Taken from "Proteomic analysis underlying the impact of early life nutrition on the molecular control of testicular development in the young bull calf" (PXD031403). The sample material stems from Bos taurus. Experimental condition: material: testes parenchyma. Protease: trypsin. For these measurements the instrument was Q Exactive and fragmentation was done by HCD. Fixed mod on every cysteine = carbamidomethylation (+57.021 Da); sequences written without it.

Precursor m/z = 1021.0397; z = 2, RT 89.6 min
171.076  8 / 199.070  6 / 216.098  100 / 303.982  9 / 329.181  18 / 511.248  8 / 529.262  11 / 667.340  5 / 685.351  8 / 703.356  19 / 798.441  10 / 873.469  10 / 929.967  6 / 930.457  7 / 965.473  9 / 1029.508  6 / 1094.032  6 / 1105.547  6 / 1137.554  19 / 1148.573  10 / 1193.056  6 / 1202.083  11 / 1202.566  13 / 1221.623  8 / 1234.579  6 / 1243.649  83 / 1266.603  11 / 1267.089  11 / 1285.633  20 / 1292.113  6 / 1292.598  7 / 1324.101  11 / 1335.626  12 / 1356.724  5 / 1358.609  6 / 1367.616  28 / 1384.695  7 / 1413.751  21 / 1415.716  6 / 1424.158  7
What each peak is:
  511.248 b(6)-H2O
  529.262 b(6)
  667.340 b(8)-H2O
  685.351 b(8)
  703.356 y(7)
  798.441 b(9)
  873.469 y(9)
  1243.649 y(13)
  1356.724 y(14)
  1413.751 y(15)
Assignment: VGISGDVGLP(+15.99)GSLGLP(+15.99)GVAGMR
Confidence in the match: very weak
Close rivals: VGISGDVGLP(+15.99)GSLGLPGVAGM(+15.99)R - very weak
Precursor neutral mass: 2040.065 Da